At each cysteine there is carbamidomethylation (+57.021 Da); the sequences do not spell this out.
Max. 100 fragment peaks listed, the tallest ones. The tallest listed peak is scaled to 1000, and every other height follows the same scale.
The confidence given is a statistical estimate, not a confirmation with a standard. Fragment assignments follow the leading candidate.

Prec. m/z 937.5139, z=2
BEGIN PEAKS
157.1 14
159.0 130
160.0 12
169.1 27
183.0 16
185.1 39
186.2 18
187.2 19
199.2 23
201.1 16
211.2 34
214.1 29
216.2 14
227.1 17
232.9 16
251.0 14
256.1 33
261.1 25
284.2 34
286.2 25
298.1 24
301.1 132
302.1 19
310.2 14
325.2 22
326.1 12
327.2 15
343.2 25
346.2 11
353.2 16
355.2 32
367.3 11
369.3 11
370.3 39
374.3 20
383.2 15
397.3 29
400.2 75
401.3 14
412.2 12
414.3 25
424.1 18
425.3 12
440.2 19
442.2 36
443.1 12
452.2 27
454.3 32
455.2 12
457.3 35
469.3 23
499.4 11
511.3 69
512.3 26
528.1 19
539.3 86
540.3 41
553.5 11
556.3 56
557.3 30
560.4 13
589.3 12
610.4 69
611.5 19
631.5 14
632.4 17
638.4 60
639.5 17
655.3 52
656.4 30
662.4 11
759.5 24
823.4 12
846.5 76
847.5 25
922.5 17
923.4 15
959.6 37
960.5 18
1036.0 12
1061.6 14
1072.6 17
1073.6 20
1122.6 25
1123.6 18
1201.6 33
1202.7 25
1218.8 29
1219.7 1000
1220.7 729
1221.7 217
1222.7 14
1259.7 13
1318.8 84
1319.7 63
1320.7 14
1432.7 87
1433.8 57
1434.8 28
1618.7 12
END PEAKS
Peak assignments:
y_1 +R(+10.01): 185.1
y_2 +I: 298.1
y_3 +V: 397.3
y_6 +QAY: 759.5
y_7 +S: 846.5
y_8 +I: 959.6
y_9 +Y: 1122.6
y_10 +P: 1219.7
y_10 2+: 610.4
y_11 +V: 1318.8
y_12 +N: 1432.7
b_3 +VGV: 256.1
b_4 +W: 442.2
b_5 +N: 556.3
b_6 +V: 655.3
y_10-H2O: 1201.6
b_5-NH3: 539.3
b_6-NH3: 638.4
a_4: 414.3
imm(W): 159.0
b_4 isotope: 443.1
b_5-NH3 isotope: 540.3
b_6-NH3 isotope: 639.5
y_7 isotope: 847.5
y_8 isotope: 960.5
y_9 isotope: 1123.6
y_10 isotope: 1220.7
y_11 isotope: 1319.7
y_12 isotope: 1433.8
Ranked matches: {"VGVWNVPYISQAYVIR(+10.01)": "confident"}
Modifications: a heavy SILAC label on R16
Backbone bonds with an ion: 11 of 15
Protein: Multifunctional procollagen lysine hydroxylase and glycosyltransferase LH3 (PLOD3, O60568)
Protein positions: 453-468
Observed mass: 1873.013 Da

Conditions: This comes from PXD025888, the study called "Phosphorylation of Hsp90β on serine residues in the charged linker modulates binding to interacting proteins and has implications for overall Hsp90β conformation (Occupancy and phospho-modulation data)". The sample material stems from Homo sapiens. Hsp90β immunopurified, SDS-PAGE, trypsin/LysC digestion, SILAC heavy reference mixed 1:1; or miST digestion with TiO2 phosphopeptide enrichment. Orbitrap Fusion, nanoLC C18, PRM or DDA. Acquired on Orbitrap Fusion. Fragments were measured at unit resolution, so match them within 0.5 m/z.